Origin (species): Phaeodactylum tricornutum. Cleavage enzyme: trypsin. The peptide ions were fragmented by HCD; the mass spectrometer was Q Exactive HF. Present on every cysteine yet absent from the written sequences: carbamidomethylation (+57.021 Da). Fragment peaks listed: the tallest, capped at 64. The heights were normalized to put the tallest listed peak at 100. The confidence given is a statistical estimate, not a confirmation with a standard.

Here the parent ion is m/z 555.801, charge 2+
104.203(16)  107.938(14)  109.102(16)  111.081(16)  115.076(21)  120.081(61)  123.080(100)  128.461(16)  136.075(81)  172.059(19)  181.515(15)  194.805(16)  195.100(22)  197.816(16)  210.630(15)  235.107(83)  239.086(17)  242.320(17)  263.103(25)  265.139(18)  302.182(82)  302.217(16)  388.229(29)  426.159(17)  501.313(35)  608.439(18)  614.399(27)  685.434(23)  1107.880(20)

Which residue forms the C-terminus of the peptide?
R = arginine.

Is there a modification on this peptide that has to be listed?
No, there is none to report.

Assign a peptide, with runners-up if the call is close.
DFYAILGVGR (0.99)

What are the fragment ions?
F immonium 120.081; Y immonium 136.075; a2 235.107; b2 263.103; y4 388.229; y5 501.313; y6 614.399; y7 685.434

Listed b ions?
b2.

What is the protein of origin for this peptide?
Molecular chaperone DnaJ (PTTT1_LOCUS7424, A0A8J9S3G5), residues 72 to 81.

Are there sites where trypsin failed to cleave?
There are none.